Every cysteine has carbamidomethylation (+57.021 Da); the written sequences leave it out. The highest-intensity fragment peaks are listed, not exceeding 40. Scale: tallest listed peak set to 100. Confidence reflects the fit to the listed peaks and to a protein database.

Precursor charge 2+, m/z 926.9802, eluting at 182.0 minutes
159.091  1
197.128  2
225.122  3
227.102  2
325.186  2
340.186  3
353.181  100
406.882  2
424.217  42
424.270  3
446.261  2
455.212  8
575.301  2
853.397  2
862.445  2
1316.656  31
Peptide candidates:
- (-17.03)-QLQAIPELDSTVEVEAK: 0.90
Mods: cyclisation to pyroglutamate on the N-terminus
Elemental formula: C81H133N19O30
Precursor mass error: -0.4 ppm
Explained intensity: 96%
Bonds covered: 7 of 16
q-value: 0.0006
Residues the ladder does not order: Q1-L2, P6-D9, S10-V12, V14-K17
Annotated peaks:
b3 353.18
b4 424.22
y12 1316.66
internal-PELD 455.21
b2 225.12
internal-IPE 340.19
a3 325.19
internal-PE 227.10
y8 862.45
y5 575.30
a2 197.13
y4 446.26

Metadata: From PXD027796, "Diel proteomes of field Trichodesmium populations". The sample: organism: Trichodesmium; material: colonies of mixed morphology; setting: open ocean surface, subtropical Atlantic; extract: SDS protein extract, tryptic digest. The enzyme used for digestion was trypsin. Instrument: Q Exactive HF.